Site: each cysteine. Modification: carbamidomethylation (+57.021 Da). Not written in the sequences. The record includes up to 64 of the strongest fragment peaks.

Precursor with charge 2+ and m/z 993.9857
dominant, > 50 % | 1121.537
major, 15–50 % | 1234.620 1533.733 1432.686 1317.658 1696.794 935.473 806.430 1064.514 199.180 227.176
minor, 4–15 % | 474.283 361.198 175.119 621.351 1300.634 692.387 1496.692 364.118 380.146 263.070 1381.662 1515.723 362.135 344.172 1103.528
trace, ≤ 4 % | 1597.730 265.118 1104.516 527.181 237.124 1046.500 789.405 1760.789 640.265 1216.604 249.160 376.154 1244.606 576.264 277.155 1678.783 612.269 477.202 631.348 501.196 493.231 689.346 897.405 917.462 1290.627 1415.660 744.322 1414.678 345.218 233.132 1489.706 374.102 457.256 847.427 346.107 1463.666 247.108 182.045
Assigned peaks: y_1 (175.12); y_2 (361.20); y_3 (474.28); y_4 (621.35); y_5 (692.39); y_6 (806.43); y_7 (935.47); y_8 (1064.51); y_9 (1121.54); y_10 (1234.62); y_11 (1381.66); y_12 (1496.69); y_13 (1597.73); y_14 (1760.79); b_2 (227.18); y_2-NH3 (344.17); y_3-NH3 (457.26); y_6-NH3 (789.41); y_7-H2O (917.46); y_8-H2O (1046.50); y_9-H2O (1103.53); y_9-NH3 (1104.52); y_10-H2O (1216.60); y_11-CH4SO (1317.66); y_12-CH4SO (1432.69); y_13-CH4SO (1533.73); y_14-CH4SO (1696.79); b_6-CH4SO (689.35); a_2 (199.18); int YT-CO (237.12); int YT-H2O (247.11); int LY-CO (249.16); int DM[+15.9949] (263.07); int YT (265.12); int LY (277.16); int TDM[+15.9949]-H2O (346.11); int YTD-H2O (362.14); int TDM[+15.9949] (364.12); int DM[+15.9949]L (376.15); int YTD (380.15); int TDM[+15.9949]L (477.20); int LYTD (493.23); int YTDM[+15.9949] (527.18)
Best hit: ILYTDM[+15.9949]LGEENAFLWR (confident)
Modified residues: oxidation on M6; Monoisotopic mass: 1985.9557 Da; Error: +0.6 ppm; Matched intensity: 90%; Bonds covered: 14 of 15; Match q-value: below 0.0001; Protein: Phosphate carrier protein, mitochondrial (g.14642, A0A1B6FKJ6); Location: 138-153

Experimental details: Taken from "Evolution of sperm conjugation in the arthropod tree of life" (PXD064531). Recorded for this sample: organism: Cuerna striata; material: spermatostyles (pooled from several males); extract: SDS-PAGE gel slice, in-gel tryptic digest; fraction: gel slice 4. Protease for the digest: trypsin. Mass spectrometer: Orbitrap Fusion Lumos.